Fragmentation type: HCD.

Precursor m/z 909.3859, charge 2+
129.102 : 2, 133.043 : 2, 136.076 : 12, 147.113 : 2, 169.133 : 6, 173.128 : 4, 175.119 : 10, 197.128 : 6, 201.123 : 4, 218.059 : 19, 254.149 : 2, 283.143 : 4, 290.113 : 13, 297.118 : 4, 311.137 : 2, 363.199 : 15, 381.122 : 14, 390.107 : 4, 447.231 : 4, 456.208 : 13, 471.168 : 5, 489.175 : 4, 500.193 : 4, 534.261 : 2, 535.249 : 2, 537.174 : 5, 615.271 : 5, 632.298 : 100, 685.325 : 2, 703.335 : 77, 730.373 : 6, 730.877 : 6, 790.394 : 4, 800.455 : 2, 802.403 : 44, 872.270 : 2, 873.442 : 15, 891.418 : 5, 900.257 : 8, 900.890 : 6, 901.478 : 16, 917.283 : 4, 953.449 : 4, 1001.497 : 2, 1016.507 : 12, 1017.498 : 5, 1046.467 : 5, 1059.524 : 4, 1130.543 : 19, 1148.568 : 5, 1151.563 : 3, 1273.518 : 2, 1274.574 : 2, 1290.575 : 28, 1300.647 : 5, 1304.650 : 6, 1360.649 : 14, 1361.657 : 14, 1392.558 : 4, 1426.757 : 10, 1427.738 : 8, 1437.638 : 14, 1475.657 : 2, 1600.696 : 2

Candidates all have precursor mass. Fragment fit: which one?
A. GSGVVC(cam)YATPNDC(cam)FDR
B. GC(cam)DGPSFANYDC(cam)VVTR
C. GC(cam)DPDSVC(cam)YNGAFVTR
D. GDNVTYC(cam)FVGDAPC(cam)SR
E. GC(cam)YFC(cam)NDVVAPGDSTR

E

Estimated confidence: near certain
Interpreted peaks: 133.04 -> C(cam) immonium | 136.08 -> Y immonium | 175.12 -> y1 | 218.06 -> b2 | 283.14 -> internal-YF-CO | 311.14 -> internal-YF | 363.20 -> y3 | 381.12 -> b3 | 390.11 -> internal-C(cam)ND | 471.17 -> internal-C(cam)YF | 489.18 -> internal-C(cam)NDV | 535.25 -> y5 | 537.17 -> internal-FC(cam)ND | 615.27 -> y6-NH3 | 632.30 -> y6 | 685.33 -> y7-H2O | 703.34 -> y7 | 802.40 -> y8 | 900.26 -> b7-NH3 | 901.48 -> y9 | 917.28 -> b7 | 1016.51 -> y10 | 1130.54 -> y11 | 1290.58 -> y12 | 1437.64 -> y13 | 1600.70 -> y14